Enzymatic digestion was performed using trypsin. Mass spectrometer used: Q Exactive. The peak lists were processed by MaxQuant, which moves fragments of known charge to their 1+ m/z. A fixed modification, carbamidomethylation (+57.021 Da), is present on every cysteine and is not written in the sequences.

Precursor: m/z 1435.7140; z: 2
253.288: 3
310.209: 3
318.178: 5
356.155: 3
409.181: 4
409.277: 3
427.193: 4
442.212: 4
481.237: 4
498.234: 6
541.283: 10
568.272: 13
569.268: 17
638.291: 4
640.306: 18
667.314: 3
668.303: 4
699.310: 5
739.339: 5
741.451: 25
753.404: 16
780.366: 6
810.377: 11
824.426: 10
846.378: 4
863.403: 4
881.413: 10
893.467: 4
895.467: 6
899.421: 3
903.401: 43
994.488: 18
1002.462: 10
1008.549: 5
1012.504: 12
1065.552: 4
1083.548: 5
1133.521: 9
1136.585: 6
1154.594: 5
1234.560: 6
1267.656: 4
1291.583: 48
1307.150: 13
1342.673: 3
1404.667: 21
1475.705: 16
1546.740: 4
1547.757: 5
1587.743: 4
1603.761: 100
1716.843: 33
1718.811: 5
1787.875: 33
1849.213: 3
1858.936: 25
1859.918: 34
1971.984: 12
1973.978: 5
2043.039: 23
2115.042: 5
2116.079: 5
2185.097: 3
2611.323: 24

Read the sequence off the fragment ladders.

Given a precursor m/z of 1435.7140 and a charge of 2+, the neutral mass equals 2869.413 Da.

y series, read from the C-terminus, beginning at water plus a proton (19.018):
y ion 318.178: +299.160 = maybe L/I + W; order not shown
y ion 481.237: +163.059 = Y
y ion 568.272: +87.035 = S
y ion 699.310: +131.038 = M
y ion 846.378: +147.068 = F
y ion 903.401: +57.023 = G
y ion 1002.462: +99.061 = V
y ion 1133.521: +131.059 = M
y ion 1234.560: +101.039 = T
y ion 1291.583: +57.023 = G
y ion 1404.667: +113.084 = L/I
y ion 1475.705: +71.038 = A
y ion 1546.740: +71.035 = A
y ion 1603.761: +57.021 = G
y ion 1716.843: +113.082 = L/I
y ion 1787.875: +71.032 = A
y ion 1971.984: +184.109 = maybe A + L/I; order not shown
y ion 2043.039: +71.055 = A
y ion 2185.097: +142.058 = a gap consistent with A + A
MH+ - last y ion: 685.32 = an unassigned stretch

b ions: N-terminus first, starting mass one proton (1.007):
b ion 899.421: +898.414 = an unassigned stretch
b ion 1012.504: +113.083 = L/I
b ion 1083.548: +71.044 = A
b ion 1154.594: +71.046 = A

Reading, N- to C-terminus: <gap 685.32><gap 142.058>ALAALGAALGTMVGFMSY<gap 299.160> (unresolved stretches are given as masses). Any L could be I.

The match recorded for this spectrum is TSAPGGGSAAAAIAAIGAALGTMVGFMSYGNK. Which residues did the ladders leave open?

TSAPGGGSA weighs 685.303, for the gap of 685.32.
AA weighs 142.074, for the gap of 142.058.
GNK weighs 299.159, for the gap of 299.160.
The peptide's calculated mass is 2869.410 Da.

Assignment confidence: confident
Fragment ions: 318.178 y3; 356.155 int(PGGGS); 427.193 int(PGGGSA); 481.237 y4; 568.272 y5; 668.303 b9-H2O; 699.310 y6; 739.339 b10-H2O; 810.377 b11-H2O; 846.378 y7; 881.413 b12-H2O; 899.421 b12; 903.401 y8; 994.488 b13-H2O; 1002.462 y9; 1012.504 b13; 1083.548 b14; 1133.521 y10; 1136.585 b15-H2O; 1154.594 b15; 1234.560 y11; 1267.656 b16; 1291.583 y12; 1404.667 y13; 1475.705 y14; 1546.740 y15; 1547.757 y15 iso1; 1603.761 y16; 1716.843 y17; 1787.875 y18; 1858.936 y19; 1971.984 y20; 2043.039 y21; 2185.097 y23; 2611.323 y29